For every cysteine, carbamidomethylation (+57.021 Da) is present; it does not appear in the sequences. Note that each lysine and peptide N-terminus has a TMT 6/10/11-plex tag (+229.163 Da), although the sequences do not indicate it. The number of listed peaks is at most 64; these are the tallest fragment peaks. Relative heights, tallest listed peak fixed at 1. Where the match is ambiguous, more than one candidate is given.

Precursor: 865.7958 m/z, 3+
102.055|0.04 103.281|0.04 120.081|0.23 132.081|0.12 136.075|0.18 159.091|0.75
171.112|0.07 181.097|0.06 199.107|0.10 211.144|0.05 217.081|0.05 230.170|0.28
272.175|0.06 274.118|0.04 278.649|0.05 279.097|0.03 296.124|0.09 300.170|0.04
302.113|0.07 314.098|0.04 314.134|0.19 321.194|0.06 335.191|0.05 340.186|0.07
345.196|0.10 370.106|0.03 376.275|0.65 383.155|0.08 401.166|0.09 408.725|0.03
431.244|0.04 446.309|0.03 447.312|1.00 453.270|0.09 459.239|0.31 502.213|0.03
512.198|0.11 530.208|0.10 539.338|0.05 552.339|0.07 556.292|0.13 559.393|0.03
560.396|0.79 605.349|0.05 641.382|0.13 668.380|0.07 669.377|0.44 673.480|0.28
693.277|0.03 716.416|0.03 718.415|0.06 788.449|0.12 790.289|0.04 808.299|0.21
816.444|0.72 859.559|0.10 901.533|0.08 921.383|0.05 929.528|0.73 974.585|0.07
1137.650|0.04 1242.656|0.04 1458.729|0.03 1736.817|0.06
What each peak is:
376.28	y1
447.31	y2
560.40	y3
673.48	y4
859.56	y5
974.59	y6
1137.65	y7
345.20	b1
459.24	b2
556.29	b3
669.38	b4
816.44	b5
929.53	b6
1242.66	b9
1458.73	b11
1736.82	b13
431.24	a2
641.38	a4
788.45	a5
901.53	a6
171.11	int(PT-CO)
181.10	int(PT-H2O)
199.11	int(PT)
211.14	int(PI)
217.08	int(TD)
272.18	int(WL-CO)
274.12	int(DW-CO)
279.10	int(YD)
296.12	int(PTD-H2O)
300.17	int(WL)
302.11	int(DW)
314.13	int(PTD)
401.17	int(PTDS)
530.21	int(PTDSE)
102.06	immonium E
120.08	immonium F
136.08	immonium Y
159.09	immonium W
230.17	intact tag
Top candidate: DNPIFLPTDSEYDWLIAK
Estimated confidence: fair
Could also be: DNPIFLPTDSEYDWLLAK [speculative]
I/L variants: identical fragment masses.

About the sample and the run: The specimen is from Oreochromis niloticus niloticus. Experimental condition: fraction: 10. Proteolysis was carried out with trypsin. The instrument in this experiment was Q Exactive; ions were fragmented by HCD.